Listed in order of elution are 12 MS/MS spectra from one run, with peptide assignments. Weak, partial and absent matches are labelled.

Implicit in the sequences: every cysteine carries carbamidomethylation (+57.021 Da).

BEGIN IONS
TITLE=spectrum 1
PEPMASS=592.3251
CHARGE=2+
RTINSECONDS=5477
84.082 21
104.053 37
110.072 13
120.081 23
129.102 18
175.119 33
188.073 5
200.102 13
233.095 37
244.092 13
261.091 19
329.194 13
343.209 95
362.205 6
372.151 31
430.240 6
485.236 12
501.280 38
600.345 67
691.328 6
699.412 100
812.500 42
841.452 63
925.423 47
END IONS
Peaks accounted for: 175.119 = y1+, 329.194 = y3+, 430.240 = y4+, 501.280 = y5+, 600.345 = y6+, 699.412 = y7+, 812.500 = y8+, 244.092 = b3+, 372.151 = b4+, 485.236 = b5+, 200.102 = int. AQ
Best candidate: N[Deamidated]GAQIVVATPGR 0.98
Explained intensity: 49%
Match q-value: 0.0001
Organism: Pseudomonas putida

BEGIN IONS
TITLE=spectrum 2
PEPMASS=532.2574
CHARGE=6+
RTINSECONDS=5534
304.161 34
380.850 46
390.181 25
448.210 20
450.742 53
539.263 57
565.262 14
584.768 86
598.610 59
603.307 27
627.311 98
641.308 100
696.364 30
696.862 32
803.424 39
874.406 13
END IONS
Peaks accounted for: 565.262 = y5+, 874.406 = y8+, 598.610 = y18+++, 448.210 = b8++, 584.768 = b10++, 390.181 = b10+++, 641.308 = b11++
Best candidate: SRGEGHRDICLIPSSAHGTNPATAHMAGMR isolated at M+1 0.60

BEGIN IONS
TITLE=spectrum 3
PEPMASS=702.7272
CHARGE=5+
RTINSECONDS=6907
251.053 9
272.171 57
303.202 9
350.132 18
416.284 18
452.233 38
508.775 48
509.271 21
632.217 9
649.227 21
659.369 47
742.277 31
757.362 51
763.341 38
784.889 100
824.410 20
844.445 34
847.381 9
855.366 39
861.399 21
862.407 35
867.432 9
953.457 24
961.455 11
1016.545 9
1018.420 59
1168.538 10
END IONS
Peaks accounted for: 303.202 = y3+, 416.284 = y4+, 659.369 = y6+, 844.445 = y8+, 1016.545 = y10+, 508.775 = y10++, 953.457 = y26+++, 632.217 = b6-NH3+
Best candidate: TAMCNALEEM[Oxidation]GQTVEVHHHEVATAGQNEIGVK isolated at M+3 0.35; or TAMCN[Deamidated]ALEEM[Oxidation]GQTVEVHHHEVATAGQNEIGVK isolated at M+2 0.10; or TAM[Oxidation]CNALEEMGQTVEVHHHEVATAGQNEIGVK isolated at M+3 0.10

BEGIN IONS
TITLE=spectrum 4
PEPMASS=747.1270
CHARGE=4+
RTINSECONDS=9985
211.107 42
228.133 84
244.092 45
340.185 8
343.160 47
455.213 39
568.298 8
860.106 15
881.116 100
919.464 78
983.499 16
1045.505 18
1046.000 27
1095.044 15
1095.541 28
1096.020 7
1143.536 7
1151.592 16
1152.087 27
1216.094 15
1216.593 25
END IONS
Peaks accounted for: 983.499 = y8+, 1143.536 = y9+, 1045.505 = y18++, 1095.044 = y19++, 1151.592 = y20++, 1216.094 = y21++, 881.116 = y23+++, 919.464 = y24+++, 228.133 = b2+, 343.160 = b3+, 211.107 = b2-NH3+, 244.092 = int. QD, 340.185 = int. PLE, 455.213 = int. DPLE, 1046.000 = y18++ isotope, 1095.541 = y19++ isotope, 1152.087 = y20++ isotope, 1216.593 = y21++ isotope
Best candidate: VQDPLEIVGLRDTTTTTCTGVEM[Oxidation]FRK isolated at M+2 0.70; or VQDPLEIVGLRETSTTTCTGVEM[Oxidation]FRK isolated at M+2 0.20
The evidence is split between these peptides.

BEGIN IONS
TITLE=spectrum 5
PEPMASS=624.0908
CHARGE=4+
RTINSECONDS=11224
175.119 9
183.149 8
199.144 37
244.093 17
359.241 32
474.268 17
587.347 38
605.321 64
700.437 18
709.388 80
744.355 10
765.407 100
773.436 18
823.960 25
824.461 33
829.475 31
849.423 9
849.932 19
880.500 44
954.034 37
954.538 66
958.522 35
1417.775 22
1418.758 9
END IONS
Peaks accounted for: 175.119 = y1+, 359.241 = y3+, 474.268 = y4+, 587.347 = y5+, 700.437 = y6+, 829.475 = y7+, 958.522 = y8+, 1417.775 = y12+, 709.388 = y12++, 773.436 = y13++, 823.960 = y14++, 880.500 = y15++, 954.034 = y16++, 765.407 = y20+++, 199.144 = b2+, 244.093 = int. DQ, 824.461 = y14++ isotope, 954.538 = y16++ isotope
Best candidate: VVGSDQFLTKPFSKEELLDAIR isolated at M+1 0.99
Explained intensity: 85%
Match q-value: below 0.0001
Organism: Pseudomonas putida

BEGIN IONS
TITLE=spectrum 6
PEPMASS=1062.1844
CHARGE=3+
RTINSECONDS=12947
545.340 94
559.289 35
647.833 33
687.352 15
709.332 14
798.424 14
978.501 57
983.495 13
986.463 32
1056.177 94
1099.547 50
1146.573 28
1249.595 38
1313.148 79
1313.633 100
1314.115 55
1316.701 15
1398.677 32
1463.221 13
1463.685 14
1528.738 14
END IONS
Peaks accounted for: 545.340 = y5+, 978.501 = y9+, 647.833 = y12++, 1249.595 = y23++, 1313.633 = y25++, 1398.677 = y27++, 1463.221 = y28++, 1528.738 = y29++, 559.289 = b5+, 687.352 = b7+, 1056.177 = p-H2O+++
Best candidate: KMEGLGAGEILLTSMDQ[Deamidated]DGMKNGFDLGVTR 0.40; or KMEGLGAGEILLTSMDQDGMKNGFDLGVTR isolated at M+1 0.30
The extra dalton could be deamidation or an isotope peak.

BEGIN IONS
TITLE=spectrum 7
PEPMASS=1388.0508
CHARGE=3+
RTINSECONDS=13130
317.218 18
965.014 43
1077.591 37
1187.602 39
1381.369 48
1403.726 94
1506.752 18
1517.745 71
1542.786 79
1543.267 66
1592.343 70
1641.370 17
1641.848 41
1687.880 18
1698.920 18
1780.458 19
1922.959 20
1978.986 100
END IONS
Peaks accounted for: 317.218 = y3+, 1077.591 = y9+, 1403.726 = y12+, 1517.745 = y13+, 1687.880 = y15+, 965.014 = y18++, 1641.370 = y31++, 1381.369 = p-NH3+++
Best candidate: TAEGQDYLVVATTRPETLLGDAAVAVNPNDERYQALIGK isolated at M+3 0.50; or TAEGQ[Deamidated]DYLVVATTRPETLLGDAAVAVNPNDERYQALIGK isolated at M+2 0.05
The extra dalton could be deamidation or an isotope peak.

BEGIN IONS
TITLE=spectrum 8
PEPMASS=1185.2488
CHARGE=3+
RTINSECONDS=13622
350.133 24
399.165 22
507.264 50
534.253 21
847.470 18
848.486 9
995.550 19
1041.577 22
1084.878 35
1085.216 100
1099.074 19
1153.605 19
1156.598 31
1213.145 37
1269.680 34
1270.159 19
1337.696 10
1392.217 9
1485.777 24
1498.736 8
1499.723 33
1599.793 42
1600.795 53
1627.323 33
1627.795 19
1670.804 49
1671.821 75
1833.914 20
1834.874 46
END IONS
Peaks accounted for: 1041.577 = y18++, 1099.074 = y19++, 1156.598 = y20++, 1213.145 = y21++, 1269.680 = y22++, 1392.217 = y24++, 1084.878 = y28+++, 1085.216 = y28+++ isotope
Best candidate: DGQPWDANMILDDGGDLTELLHKKYPQVLDR isolated at M+1 0.35; or DGQPWDAN[Deamidated]MILDDGGDLTELLHKKYPQVLDR 0.15; or DGQ[Deamidated]PWDANMILDDGGDLTELLHKKYPQVLDR 0.05
The extra dalton could be deamidation or an isotope peak.

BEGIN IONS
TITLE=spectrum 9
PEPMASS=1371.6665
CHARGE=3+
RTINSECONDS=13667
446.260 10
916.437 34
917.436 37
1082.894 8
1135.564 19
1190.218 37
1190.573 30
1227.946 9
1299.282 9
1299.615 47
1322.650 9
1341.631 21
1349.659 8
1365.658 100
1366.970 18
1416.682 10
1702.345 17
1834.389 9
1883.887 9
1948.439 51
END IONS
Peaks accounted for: 446.260 = y4+, 1349.659 = y25++, 1702.345 = y31++, 1834.389 = b33++, 1883.887 = b34++, 1948.439 = b35++, 1365.658 = p-H2O+++
Best candidate: CLTGYDLAHLRDEQGRFNLN[Deamidated]SVLCGAEGSLGYVVEAK 0.15; or CLTGYDLAHLRDEQGRFN[Deamidated]LNSVLCGAEGSLGYVVEAK 0.15; or CLTGYDLAHLRDEQ[Deamidated]GRFNLNSVLCGAEGSLGYVVEAK 0.05
Same sequence; the site is what is uncertain.

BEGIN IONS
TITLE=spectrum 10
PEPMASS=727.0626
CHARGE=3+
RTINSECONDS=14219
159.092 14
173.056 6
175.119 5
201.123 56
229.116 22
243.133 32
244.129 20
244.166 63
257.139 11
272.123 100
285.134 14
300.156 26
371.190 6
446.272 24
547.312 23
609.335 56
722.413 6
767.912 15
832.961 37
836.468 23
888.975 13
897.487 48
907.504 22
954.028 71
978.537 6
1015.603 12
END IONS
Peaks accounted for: 547.312 = y5+, 1015.603 = y9+, 832.961 = y15++, 897.487 = y16++, 954.028 = y17++, 173.056 = b2+, 272.123 = b3+, 767.912 = y14-NH3++, 888.975 = y16-NH3++, 244.129 = a3+, 243.133 = int. IE, 300.156 = int. IGE, 371.190 = int. EIQ
Best candidate: DGVIEIQGDHVELLIGELTK isolated at M+1 0.65; or DGVIEIQGDHVELLLGELTK isolated at M+1 0.25
The sequence fits with Ile and with Leu.

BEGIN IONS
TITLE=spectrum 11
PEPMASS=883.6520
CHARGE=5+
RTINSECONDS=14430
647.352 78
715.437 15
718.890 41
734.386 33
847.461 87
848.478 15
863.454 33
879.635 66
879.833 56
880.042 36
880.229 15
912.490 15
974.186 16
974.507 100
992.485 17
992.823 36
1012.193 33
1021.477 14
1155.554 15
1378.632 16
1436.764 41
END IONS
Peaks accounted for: 715.437 = y7+, 1436.764 = y14+, 718.890 = y14++, 974.186 = y27+++, 647.352 = b5+, 734.386 = b6+, 847.461 = b7+, 1378.632 = b12+, 992.485 = b26+++, 879.635 = p-NH3^5, 879.833 = p-NH3^5 isotope, 880.042 = p-NH3^5 2nd isotope, 992.823 = b26+++ isotope
Best candidate: RVEYVSITDDEALDAFHATCRLEGIIPALESSHALAEAIK isolated at M+3 0.60

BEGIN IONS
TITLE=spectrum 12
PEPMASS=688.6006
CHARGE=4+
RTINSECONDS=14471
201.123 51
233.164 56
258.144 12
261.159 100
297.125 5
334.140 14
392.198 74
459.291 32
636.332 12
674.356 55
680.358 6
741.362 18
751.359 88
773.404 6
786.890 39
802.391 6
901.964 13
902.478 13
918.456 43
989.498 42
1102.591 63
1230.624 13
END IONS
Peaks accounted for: 636.332 = y6+, 751.359 = y7+, 334.140 = b3+, 786.890 = b14++, 201.123 = y2-NH3+, 258.144 = int. ISG
Best candidate: AFDFEIKDHVALGEISGGLDFEAAAK isolated at M+1 0.35

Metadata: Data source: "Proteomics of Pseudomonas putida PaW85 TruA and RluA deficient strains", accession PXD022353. The sample is from Pseudomonas putida KT2440. Recorded for this sample: strain: PaW85 (KT2440 isogenic); material: whole cells; genotype: wild type; medium: M9 glucose + casamino acids; time: mid-log phase. Proteins were subjected to digestion with trypsin. The instrument in this experiment was LTQ Orbitrap XL.